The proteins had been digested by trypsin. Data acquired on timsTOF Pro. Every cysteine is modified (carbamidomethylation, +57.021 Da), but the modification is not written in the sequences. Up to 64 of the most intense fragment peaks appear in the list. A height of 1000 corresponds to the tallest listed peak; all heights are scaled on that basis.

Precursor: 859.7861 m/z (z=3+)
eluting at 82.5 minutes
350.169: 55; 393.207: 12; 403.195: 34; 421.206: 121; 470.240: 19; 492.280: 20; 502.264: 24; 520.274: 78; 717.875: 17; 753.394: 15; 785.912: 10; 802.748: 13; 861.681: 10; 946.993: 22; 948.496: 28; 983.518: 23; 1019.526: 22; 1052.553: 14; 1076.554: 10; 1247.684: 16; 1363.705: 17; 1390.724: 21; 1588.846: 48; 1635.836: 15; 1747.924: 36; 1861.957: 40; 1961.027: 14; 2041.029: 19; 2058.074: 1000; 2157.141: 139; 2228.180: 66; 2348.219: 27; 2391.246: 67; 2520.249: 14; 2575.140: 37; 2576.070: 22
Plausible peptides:
* SVYAVPVCLPTPHLAQNELEAIR - 90%
Modified residues: only the fixed ones
Formula: C115H185N31O34S
Bond coverage: 8 of 22
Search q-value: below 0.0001
Peak labels:
350.169 → b3
403.195 → b4-H2O
421.206 → b4
470.240 → int PVCL
492.280 → a5
502.264 → b5-H2O
520.274 → b5
785.912 → y14-H2O++
1390.724 → y12
1588.846 → y14
1861.957 → y16
1961.027 → y17
2041.029 → y18-NH3
2058.074 → y18
2157.141 → y19
2228.180 → y20
2391.246 → y21